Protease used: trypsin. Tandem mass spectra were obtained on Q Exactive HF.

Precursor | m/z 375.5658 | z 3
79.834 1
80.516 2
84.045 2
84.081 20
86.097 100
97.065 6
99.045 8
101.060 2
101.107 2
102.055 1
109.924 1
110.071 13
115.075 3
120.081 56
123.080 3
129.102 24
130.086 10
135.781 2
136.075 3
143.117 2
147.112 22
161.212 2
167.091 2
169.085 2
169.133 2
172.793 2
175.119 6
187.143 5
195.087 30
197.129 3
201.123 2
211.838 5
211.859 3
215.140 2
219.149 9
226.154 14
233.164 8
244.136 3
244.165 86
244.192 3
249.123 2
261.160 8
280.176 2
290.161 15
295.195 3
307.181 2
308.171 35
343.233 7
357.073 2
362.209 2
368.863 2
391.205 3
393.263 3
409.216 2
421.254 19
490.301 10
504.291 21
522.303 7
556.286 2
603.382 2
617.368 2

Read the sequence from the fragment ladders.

For the precursor at m/z 375.5658 in charge state 3+, the neutral mass is 1123.676 Da.

Beginning at water plus a proton (19.018), read the y ions from the C-terminus:
y1 147.112: +128.094 = K
y2 244.165: +97.053 = P
y3 343.233: +99.068 = V
y4 490.301: +147.068 = F
y5 603.382: +113.081 = L/I
Subtracting the last y ion from MH+: 521.30 = a gap, left open

b ladder, read from the N-terminal end, beginning with a proton (1.007):
b2 195.087: +194.080 = maybe G + H; order not shown
b3 308.171: +113.084 = L/I
b4 421.254: +113.083 = L/I
b5 522.303: +101.049 = T

From these steps alone: {194.080}LLTLFVPK. L = Leu or Ile.

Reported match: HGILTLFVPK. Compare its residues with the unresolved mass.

- HG: calculated 194.080, observed 194.080
Calculated mass 1123.675 Da; observed 1123.676 Da.

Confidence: 99%
Peak labels: 86.097 (immonium L/I); 244.165 (y2); 120.081 (immonium F); 308.171 (b3); 195.087 (b2); 129.102 (y1-H2O); 147.112 (y1); 504.291 (b5-H2O); 84.081 (immonium K-NH3); 421.254 (b4); 290.161 (b3-H2O); 226.154 (y2-H2O); 110.071 (immonium H); 130.086 (y1-NH3); 490.301 (y4); 261.160 (int(LF)); 233.164 (int(LF-CO)); 343.233 (y3); 522.303 (b5); 187.143 (int(LT-CO)); 197.129 (int(VP)); 280.176 (a3); 101.107 (immonium K); 169.133 (int(VP-CO)); 362.209 (int(TLF)); 215.140 (int(LT)); 603.382 (y5); 167.091 (a2)